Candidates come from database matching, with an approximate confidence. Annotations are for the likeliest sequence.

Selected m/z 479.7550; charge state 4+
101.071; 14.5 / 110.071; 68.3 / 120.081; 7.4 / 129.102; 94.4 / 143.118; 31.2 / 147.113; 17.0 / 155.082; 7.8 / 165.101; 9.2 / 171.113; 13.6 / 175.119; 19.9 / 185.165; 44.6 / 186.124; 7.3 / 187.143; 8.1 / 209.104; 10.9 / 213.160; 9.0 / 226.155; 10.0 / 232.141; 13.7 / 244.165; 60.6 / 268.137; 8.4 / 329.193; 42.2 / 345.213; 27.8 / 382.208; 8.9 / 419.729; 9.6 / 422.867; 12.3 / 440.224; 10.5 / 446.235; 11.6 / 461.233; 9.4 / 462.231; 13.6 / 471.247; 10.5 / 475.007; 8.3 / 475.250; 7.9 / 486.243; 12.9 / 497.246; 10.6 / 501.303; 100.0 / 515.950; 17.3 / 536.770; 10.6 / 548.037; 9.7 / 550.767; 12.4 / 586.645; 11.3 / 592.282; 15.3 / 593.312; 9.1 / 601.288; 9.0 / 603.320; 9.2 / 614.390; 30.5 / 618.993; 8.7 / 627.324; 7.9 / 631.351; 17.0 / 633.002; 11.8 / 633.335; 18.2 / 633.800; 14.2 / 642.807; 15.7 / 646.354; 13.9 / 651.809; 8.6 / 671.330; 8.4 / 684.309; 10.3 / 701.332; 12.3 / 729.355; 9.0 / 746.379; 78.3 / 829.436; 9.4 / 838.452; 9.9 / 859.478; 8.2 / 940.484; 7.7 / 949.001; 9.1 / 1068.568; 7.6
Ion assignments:
| m/z | ion |
|---|---|
| 101.071 | Imm-Q |
| 129.102 | y1-H2O |
| 143.118 | a2 |
| 147.113 | y1 |
| 171.113 | b2 |
| 226.155 | y2-H2O |
| 244.165 | y2 |
| 345.213 | y3 |
| 419.729 | b8-H2O++ |
| 475.250 | parent-H2O++++ |
| 486.243 | b9++ |
| 501.303 | y5 |
| 550.767 | b10++ |
| 592.282 | b11-H2O++ |
| 601.288 | b11++ |
| 614.390 | y6 |
| 642.807 | b12-H2O++ |
| 651.809 | b12++ |
| 671.330 | b6 |
First choice: GLKEQDKGDETTLGVTPK
Posterior probability: 0.99
Lower-ranked matches: none close
Molecular formula: C81H138N22O31; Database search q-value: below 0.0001; Taxon: Akkermansia muciniphila; Measured neutral mass: 1914.991 Da; Stretches of unproven order: G1-L2, K3-D6, K7-D9, G14-V15

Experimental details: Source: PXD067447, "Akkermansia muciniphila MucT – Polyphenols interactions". The sample derives from Akkermansia muciniphila ATCC BAA-835. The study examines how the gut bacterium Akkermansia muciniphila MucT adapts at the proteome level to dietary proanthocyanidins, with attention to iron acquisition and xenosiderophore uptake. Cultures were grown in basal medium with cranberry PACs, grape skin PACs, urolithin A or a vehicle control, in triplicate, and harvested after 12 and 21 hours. Experimental condition: strain: MucT (ATCC BAA-835); material: cells; medium: basal medium; treatment: vehicle control; time: 12 h. Peptides were generated by digestion with trypsin. Instrument: Orbitrap Exploris 480 (fragmentation by HCD).